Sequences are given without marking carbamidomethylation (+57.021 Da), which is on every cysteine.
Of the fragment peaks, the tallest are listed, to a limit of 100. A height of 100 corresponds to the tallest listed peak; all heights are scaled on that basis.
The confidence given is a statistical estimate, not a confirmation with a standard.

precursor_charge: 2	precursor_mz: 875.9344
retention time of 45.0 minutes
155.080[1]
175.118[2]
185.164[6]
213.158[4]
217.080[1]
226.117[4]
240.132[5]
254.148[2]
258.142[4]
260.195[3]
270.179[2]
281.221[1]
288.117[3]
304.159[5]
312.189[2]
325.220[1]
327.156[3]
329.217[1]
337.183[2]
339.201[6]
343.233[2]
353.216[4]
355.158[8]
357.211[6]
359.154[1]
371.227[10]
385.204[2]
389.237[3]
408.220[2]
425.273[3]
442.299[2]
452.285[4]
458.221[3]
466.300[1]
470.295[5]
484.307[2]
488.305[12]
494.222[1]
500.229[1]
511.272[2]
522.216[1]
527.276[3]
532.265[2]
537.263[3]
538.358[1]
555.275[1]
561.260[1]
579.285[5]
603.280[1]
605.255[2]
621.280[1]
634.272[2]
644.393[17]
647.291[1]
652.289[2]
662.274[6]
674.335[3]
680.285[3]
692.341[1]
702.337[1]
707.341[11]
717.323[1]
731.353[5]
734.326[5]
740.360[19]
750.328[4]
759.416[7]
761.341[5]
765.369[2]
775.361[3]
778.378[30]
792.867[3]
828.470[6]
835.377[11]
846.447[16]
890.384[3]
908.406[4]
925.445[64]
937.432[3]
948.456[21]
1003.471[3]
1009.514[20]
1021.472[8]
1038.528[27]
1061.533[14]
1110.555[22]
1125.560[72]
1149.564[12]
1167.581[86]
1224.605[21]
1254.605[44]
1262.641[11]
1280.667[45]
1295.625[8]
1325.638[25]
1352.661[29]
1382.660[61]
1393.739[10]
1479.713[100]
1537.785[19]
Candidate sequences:
  ASLPGAESLFAQQFER (prob. 99%)
Mods: none
Monoisotopic mass: 1749.8686 Da
Precursor mass error: -8.2 ppm
Cleavages seen: 12 of 15
From protein: Clathrin heavy chain (PPAR00522_LOCUS12783, A0A7S0V4E8)
Neutral mass: 1749.854 Da
Order not shown by the fragments: A1-L3, Q13-F14
Assigned peaks:
internal-PG 155.080
y1 175.118
internal-ES 217.080
internal-PGA 226.117
b3-18 254.148
internal-AES 288.117
y2 304.159
internal-LPGA 339.201
internal-PGAE 355.158
b5-18 408.220
internal-PGAESL 555.275
y4 579.285
y5 707.341
y13-18^2 731.353
y13^2 740.360
y6 778.378
y7 925.445
y8 1038.528
y9 1125.560
y10 1254.605
y11 1325.638
y12 1382.660
y13 1479.713

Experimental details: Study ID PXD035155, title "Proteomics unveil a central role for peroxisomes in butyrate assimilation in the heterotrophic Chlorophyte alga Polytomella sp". The sample material stems from Polytomella sp. SAG 198.80. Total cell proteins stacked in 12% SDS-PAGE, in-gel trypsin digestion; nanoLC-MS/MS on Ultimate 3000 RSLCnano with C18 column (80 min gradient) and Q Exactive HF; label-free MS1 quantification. Sample conditions: strain: SAG 198.80; material: cells; medium: HAP medium with acetate (1 gC/L); time: exponential growth phase. Proteins were subjected to digestion with trypsin. Which instrument? Q Exactive HF.